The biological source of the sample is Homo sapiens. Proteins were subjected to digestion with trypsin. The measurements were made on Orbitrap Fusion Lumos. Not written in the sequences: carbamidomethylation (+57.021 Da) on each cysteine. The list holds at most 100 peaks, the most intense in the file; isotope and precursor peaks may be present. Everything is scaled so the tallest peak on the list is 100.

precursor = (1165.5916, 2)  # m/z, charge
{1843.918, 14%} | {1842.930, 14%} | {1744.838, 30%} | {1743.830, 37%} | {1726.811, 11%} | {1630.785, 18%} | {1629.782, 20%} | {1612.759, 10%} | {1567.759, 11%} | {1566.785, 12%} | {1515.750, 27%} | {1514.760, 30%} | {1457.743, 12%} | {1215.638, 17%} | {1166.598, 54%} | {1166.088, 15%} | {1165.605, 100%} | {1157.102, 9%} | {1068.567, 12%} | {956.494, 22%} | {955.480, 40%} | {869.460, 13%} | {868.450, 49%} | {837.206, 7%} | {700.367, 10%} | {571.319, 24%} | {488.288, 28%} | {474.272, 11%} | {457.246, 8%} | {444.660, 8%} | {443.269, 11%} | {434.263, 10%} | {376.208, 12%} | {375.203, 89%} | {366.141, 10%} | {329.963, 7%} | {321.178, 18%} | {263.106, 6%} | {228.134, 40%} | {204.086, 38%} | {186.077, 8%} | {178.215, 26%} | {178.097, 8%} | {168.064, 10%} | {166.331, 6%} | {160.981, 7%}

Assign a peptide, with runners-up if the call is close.
INFLVNN(deam)GGGQFLSPAEHISSK
Estimated probability: 0.98

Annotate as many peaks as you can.
- 321.18: y3
- 434.26: y4
- 571.32: y5
- 700.37: y6
- 868.45: y8
- 955.48: y9
- 1068.57: y10
- 1215.64: y11
- 1457.74: y14
- 1514.76: y15
- 1629.78: y16
- 1743.83: y17
- 228.13: b2
- 375.20: b3
- 488.29: b4
- 1612.76: y16-NH3
- 1726.81: y17-NH3
- 474.27: internal NFLV
- 376.21: b3 isotope
- 869.46: y8 isotope
- 1630.79: y16 isotope
- 1744.84: y17 isotope

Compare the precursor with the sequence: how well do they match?
We calculate m/z 1165.5924, so the error is -0.7 ppm.

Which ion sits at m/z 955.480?
m/z 955.480 is assigned as y9, that is, the last 9 residues (SPAEHISSK), charge 1+.

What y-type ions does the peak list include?
y3, y4, y5, y6, y8, y9, y10, y11, y14, y15, y16 and y17.